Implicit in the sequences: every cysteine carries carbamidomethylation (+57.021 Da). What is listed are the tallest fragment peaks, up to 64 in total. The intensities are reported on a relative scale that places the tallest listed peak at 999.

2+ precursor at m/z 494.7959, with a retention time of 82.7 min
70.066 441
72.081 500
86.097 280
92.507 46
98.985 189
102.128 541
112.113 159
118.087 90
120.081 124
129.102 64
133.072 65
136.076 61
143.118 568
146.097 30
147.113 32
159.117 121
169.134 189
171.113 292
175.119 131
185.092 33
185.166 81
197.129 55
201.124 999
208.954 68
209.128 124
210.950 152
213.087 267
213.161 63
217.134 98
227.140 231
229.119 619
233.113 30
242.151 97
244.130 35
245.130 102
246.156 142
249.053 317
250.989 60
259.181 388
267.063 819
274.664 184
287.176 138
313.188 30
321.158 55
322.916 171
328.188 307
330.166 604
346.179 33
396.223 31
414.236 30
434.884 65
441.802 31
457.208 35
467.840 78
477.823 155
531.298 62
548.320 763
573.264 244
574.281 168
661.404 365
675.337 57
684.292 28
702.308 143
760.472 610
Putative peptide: DIVLPIYR (95%)
PTMs: none
Calculated monoisotopic mass: 987.5753 Da
Precursor error: +2.0 ppm
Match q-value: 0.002
Measured neutral mass: 987.577 Da
Order taken from the database: D1-I2, P5-Y7
Peak annotations: y1 (175.119); y4 (548.320); y4^2 (274.664); y5 (661.404); y6 (760.472); b2 (229.119); b3 (328.188); y2-NH3 (321.158); y4-NH3 (531.298); a2 (201.124); internal IV-CO (185.166); internal IV (213.161); imm(P) (70.066); imm(V) (72.081); imm(L/I) (86.097); imm(Y) (136.076)

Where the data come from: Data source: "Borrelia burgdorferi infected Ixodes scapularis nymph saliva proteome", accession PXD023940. The sample: organism: Ixodes scapularis; material: saliva. The protease here was trypsin. Measurements were performed with Q Exactive as the instrument.